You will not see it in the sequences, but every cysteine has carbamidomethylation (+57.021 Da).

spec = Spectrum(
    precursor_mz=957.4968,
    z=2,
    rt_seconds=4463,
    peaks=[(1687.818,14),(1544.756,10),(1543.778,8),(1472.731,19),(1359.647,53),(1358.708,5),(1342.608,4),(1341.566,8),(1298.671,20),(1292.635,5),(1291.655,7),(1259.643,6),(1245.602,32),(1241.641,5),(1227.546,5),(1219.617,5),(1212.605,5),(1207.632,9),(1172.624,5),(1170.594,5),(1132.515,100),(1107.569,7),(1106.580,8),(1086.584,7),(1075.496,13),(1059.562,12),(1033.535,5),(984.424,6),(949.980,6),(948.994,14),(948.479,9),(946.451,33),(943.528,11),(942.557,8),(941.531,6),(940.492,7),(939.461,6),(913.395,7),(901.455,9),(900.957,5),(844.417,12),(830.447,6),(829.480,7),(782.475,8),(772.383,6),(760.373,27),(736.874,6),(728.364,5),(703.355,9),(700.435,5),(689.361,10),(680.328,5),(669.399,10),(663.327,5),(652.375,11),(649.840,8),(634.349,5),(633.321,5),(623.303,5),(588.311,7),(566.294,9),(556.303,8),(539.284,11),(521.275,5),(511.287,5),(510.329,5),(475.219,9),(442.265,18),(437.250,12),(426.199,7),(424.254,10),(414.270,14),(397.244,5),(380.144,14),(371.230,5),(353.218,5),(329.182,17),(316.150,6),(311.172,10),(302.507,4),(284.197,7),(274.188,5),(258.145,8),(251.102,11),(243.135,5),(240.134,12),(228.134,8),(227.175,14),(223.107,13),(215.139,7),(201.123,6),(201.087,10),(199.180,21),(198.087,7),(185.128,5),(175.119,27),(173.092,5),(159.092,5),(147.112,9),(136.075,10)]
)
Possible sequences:
- ILGSALNIGEWGHEYVR - secure
Modified residues: none
Mass error: -0.3 ppm
Matched intensity: 60%
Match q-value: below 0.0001
Protein: 26S proteasome non-ATPase regulatory subunit 2 (100121377, A0A7M7GEY0)
Species: Nasonia vitripennis
Observed mass: 1912.979 Da
Order taken from the database: none
Ions assigned:
y1	175.12
y2	274.19
y3	437.25
y4	566.29
y5	703.36
y6	760.37
y7	946.45
y8	1075.50
y9	1132.52
y10	1245.60
y10²⁺	623.30
y11	1359.65
y11²⁺	680.33
y12	1472.73
y12²⁺	736.87
y13	1543.78
y13²⁺	772.38
y15	1687.82
y15²⁺	844.42
y16²⁺	900.96
b2	227.18
b3	284.20
b4	371.23
b5	442.27
b7	669.40
b8	782.48
y11-NH3	1342.61
y12-NH3²⁺	728.36
b4-H2O	353.22
b5-H2O	424.25
b7-NH3	652.38
a2	199.18
a5	414.27
prec-H2O²⁺	948.48
prec-NH3²⁺	948.99
AL internal	185.13
LN internal	228.13
LGS-H2O internal	240.13
LGS internal	258.15
LGSA internal	329.18
Imm-Y	136.08
Imm-W	159.09
y16²⁺ iso1	901.46

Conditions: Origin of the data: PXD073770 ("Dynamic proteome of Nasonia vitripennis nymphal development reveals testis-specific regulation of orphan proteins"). The sample was obtained from Nasonia vitripennis. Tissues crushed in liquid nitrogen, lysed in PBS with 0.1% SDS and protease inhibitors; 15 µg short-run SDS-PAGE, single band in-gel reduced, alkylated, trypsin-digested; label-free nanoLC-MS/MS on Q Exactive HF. The digestion used trypsin. Data acquired on Q Exactive HF.